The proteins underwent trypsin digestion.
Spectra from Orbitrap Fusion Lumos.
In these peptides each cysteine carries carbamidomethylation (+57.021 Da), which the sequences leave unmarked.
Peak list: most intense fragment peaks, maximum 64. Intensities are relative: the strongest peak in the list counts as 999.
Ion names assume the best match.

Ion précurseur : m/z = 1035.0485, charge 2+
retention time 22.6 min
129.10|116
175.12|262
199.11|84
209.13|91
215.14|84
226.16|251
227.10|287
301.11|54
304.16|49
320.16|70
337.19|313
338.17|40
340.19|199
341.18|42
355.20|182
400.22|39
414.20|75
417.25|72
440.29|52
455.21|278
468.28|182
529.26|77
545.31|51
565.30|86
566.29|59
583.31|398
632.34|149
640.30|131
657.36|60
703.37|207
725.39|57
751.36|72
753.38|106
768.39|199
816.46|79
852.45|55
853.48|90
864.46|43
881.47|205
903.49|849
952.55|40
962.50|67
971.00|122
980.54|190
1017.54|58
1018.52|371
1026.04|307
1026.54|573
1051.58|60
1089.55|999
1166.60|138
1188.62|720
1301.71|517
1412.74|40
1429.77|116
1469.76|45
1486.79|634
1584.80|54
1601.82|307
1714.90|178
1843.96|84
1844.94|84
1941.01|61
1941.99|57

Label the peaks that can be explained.
175.12 [y1]; 199.11 [internal PE-CO]; 209.13 [b2-NH3]; 226.16 [b2]; 227.10 [internal PE]; 301.11 [internal DGQ]; 304.16 [y2]; 337.19 [b3-H2O]; 338.17 [b3-NH3]; 340.19 [internal PEL]; 355.20 [b3]; 400.22 [y3-NH3]; 414.20 [internal LDGQ]; 417.25 [y3]; 440.29 [a4]; 455.21 [internal PELD]; 468.28 [b4]; 545.31 [y4]; 565.30 [b5-H2O]; 566.29 [b5-NH3]; 583.31 [b5]; 632.34 [y5]; 703.37 [y6]; 751.36 [b7-NH3]; 768.39 [b7]; 816.46 [y7]; 853.48 [a8]; 881.47 [b8]; 903.49 [y8]; 952.55 [a9]; 971.00 [y18(2+)]; 980.54 [b9]; 1018.52 [y9]; 1026.04 [p-H2O(2+)]; 1026.54 [p-NH3(2+)]; 1051.58 [b10]; 1089.55 [y10]; 1166.60 [b11]; 1188.62 [y11]; 1301.71 [y12]; 1412.74 [y13-NH3]; 1429.77 [y13]; 1469.76 [y14-NH3]; 1486.79 [y14]; 1584.80 [y15-NH3]; 1601.82 [y15]; 1714.90 [y16]

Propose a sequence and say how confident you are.
KPELDGQLVADSIASQLER
Reliability: very high, 99%

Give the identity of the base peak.
The peak at m/z 1089.55 belongs to y10, i.e. the last 10 residues (ADSIASQLER), charge 1+.

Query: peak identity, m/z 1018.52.
m/z 1018.52 is y9: the last 9 residues (DSIASQLER), charge 1+.